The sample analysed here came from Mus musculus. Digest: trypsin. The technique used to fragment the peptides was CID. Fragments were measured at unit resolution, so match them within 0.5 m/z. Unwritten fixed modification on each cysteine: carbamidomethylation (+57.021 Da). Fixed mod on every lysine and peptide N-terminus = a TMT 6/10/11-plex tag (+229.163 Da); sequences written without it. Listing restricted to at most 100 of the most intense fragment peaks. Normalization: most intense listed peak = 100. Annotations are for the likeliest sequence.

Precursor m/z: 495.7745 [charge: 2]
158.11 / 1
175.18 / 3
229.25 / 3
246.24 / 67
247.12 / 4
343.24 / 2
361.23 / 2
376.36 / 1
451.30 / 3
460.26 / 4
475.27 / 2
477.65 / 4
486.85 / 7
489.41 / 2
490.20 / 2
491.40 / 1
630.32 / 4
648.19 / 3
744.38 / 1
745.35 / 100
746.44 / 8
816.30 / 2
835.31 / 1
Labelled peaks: 175.18 -> y1+ | 246.24 -> y2+ | 361.23 -> y3+ | 648.19 -> y6+ | 745.35 -> b5+ | 816.30 -> b6+ | 229.25 -> y2-NH3+ | 486.85 -> p-H2O++ | 746.44 -> b5+ iso1
Top candidate: ISAEDAR
Confidence in the match: 0.98
Mods: only the fixed ones; Chemical formula: C38[13C]4H72N11[15N]O15; Matched intensity: 86%; Bond coverage: 4 of 6; From protein: Cyclin-dependent kinase 16 (Cdk16, Q04735); Protein positions: 435-441; Observed mass: 989.534 Da; Stretches of unproven order: S2-E4